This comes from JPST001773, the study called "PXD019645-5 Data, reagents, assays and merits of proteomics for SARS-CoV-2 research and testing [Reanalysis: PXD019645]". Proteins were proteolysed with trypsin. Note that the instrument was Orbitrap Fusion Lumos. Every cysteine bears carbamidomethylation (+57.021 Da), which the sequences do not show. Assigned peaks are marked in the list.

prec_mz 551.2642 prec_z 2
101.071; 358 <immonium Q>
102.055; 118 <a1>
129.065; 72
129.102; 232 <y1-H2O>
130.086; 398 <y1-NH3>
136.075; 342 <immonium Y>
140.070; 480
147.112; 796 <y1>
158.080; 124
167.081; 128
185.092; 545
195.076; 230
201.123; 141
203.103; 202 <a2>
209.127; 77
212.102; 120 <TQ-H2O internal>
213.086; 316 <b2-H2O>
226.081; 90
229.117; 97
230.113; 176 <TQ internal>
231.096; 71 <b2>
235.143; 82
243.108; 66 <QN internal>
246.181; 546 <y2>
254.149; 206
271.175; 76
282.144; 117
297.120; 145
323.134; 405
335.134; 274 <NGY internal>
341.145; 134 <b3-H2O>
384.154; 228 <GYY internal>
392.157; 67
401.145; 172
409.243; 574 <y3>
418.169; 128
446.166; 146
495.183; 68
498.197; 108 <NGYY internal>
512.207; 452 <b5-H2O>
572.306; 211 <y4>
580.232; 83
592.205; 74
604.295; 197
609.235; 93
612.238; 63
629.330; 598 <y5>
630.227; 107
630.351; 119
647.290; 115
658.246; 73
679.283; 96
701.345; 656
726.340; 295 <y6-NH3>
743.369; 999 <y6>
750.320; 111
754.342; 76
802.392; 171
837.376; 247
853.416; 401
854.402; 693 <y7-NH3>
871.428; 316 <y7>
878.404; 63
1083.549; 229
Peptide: ETQNGYYVK
Estimated probability: 0.99
Mods: none
Calculated mass: 1100.5138 Da
Intensity explained: 57%
Measured neutral mass: 1100.514 Da